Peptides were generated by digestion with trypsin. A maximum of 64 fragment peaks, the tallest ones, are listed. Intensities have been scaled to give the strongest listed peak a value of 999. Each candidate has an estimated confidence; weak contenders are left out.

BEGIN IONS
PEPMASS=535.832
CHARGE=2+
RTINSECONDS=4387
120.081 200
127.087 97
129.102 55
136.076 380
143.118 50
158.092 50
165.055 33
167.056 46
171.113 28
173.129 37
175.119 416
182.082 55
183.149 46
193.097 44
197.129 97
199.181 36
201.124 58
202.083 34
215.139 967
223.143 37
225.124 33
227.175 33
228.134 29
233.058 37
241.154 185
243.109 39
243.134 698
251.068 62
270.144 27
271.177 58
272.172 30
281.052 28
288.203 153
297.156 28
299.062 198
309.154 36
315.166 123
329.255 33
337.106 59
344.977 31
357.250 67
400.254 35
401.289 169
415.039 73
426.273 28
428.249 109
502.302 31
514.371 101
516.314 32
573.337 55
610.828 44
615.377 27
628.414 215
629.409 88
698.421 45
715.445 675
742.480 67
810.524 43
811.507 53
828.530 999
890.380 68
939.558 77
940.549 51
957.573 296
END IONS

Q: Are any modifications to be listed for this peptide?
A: No.

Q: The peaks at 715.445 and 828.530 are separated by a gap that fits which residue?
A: With a residue mass of 113.084, leucine or isoleucine (L/I) matches the gap of 113.085.

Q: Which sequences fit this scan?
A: LELSNLILR
Confidence: very high

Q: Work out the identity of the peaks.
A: {"175.119": "y1", "288.203": "y2", "401.289": "y3", "514.371": "y4", "628.414": "y5", "715.445": "y6", "828.530": "y7", "957.573": "y8", "243.134": "b2", "158.092": "y1-NH3", "271.177": "y2-NH3", "698.421": "y6-NH3", "810.524": "y7-H2O", "811.507": "y7-NH3", "939.558": "y8-H2O", "940.549": "y8-NH3", "225.124": "b2-H2O", "215.139": "a2", "173.129": "int. LS-CO", "199.181": "int. LI-CO", "201.124": "int. LS", "202.083": "int. SN", "227.175": "int. LI", "228.134": "int. NL", "297.156": "int. LSN-H2O", "315.166": "int. LSN", "428.249": "int. LSNL"}

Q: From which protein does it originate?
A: Inositol polyphosphate-related phosphatase domain-containing protein (PTSG_10021, F2UPA0, Salpingoeca rosetta), residues 386 to 394.

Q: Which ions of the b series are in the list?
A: b2.